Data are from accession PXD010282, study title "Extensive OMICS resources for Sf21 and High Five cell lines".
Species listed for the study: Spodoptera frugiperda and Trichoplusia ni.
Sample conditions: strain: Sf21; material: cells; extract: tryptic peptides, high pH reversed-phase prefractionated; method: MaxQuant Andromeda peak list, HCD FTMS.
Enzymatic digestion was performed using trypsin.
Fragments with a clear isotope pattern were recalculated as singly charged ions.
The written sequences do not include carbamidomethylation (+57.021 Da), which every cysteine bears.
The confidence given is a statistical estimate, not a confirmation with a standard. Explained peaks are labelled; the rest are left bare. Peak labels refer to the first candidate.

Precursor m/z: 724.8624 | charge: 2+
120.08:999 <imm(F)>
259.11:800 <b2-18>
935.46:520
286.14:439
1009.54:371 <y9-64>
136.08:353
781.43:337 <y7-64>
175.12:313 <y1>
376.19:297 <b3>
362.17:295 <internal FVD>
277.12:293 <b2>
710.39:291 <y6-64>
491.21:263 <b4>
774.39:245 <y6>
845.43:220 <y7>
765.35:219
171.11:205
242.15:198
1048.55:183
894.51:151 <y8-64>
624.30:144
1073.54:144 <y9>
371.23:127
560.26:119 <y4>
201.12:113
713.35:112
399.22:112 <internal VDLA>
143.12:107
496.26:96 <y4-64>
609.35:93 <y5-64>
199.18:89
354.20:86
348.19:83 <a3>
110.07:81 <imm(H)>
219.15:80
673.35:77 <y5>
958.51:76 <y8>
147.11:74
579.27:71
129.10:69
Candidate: (+42.01)-SFVDLATLTM(+15.99)HR, 99%
Modifications: acetylation on the N-terminus and oxidation on M10
Molecular formula: C63H101N17O20S
Theoretical neutral mass: 1447.7130 Da
Precursor error: -1.9 ppm
Intensity explained: 64%
Bonds covered: 8 of 11
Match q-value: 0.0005